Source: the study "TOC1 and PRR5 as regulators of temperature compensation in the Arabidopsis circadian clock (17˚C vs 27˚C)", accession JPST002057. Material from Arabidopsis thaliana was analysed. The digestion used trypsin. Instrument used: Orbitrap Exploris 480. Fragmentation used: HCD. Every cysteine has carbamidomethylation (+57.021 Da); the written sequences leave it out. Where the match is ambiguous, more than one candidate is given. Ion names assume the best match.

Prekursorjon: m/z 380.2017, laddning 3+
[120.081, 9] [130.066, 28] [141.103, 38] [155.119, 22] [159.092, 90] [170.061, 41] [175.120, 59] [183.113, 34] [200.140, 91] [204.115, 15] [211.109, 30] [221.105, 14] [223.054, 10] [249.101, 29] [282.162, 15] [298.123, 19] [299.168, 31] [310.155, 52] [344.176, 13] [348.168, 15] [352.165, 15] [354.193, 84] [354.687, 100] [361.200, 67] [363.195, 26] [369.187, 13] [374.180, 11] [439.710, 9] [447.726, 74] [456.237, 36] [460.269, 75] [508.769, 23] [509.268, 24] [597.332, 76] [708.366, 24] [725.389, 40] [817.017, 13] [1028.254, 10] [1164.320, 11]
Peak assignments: 354.687 is y5-NH3^2, 200.140 is a2, 159.092 is immonium W, 597.332 is y4, 460.269 is y3, 447.726 is y6-NH3^2, 361.200 is y2, 175.120 is y1, 725.389 is y5, 456.237 is y6^2, 299.168 is y4^2, 211.109 is b2-NH3, 363.195 is y5^2, 708.366 is y5-NH3, 344.176 is y2-NH3
Candidates, best first:
1. NLWQHVWR, firm
Precursor mass error: +0.1 ppm
Bond coverage: 6 of 7
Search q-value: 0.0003
Neutral mass: 1137.583 Da
Residues the ladder does not order: N1-L2